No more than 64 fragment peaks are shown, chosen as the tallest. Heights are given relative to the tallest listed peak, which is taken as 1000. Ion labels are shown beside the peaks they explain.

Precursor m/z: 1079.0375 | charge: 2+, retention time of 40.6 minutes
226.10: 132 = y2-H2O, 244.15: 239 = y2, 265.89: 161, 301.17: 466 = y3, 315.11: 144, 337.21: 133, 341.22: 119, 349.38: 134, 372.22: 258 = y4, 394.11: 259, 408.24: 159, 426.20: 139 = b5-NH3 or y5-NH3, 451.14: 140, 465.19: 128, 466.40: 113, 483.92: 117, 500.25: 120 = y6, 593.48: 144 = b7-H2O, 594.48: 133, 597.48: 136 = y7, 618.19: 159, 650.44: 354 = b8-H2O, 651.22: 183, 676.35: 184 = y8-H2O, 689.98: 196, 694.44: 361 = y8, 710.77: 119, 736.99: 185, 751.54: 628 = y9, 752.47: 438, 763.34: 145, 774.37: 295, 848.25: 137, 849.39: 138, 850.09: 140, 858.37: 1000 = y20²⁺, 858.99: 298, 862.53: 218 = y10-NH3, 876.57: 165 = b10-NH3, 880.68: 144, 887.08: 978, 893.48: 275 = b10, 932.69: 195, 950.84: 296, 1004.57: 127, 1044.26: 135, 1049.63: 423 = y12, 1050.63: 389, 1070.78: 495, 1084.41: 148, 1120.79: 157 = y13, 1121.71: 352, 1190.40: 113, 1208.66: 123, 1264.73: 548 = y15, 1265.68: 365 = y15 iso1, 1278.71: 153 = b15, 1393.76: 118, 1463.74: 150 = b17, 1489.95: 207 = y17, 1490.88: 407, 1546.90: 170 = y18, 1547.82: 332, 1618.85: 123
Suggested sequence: AGEQGPAGPQGSAGLQGPPGAAGPK
How sure: 99%
Elemental formula: C91H145N29O32
Precursor error: -0.3 ppm
Share of listed intensity explained: 45%
Cleavages seen: 14 of 24
Measured neutral mass: 2156.060 Da
Order not fixed by the main ion series: A1-G5, P6-A7, P9-Q10, G11-S12, G14-L15, G20-A21, P24-K25

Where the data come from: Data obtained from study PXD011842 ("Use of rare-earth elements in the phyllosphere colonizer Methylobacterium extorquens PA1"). Organism(s): Methylorubrum extorquens PA1. Recorded for this sample: strain: PA1; material: bacterial cells; setting: in planta (Arabidopsis thaliana phyllosphere). Digestion: trypsin. MS/MS on Orbitrap Fusion, fragmentation by HCD. MS2 resolution: low (0.5 m/z tolerance).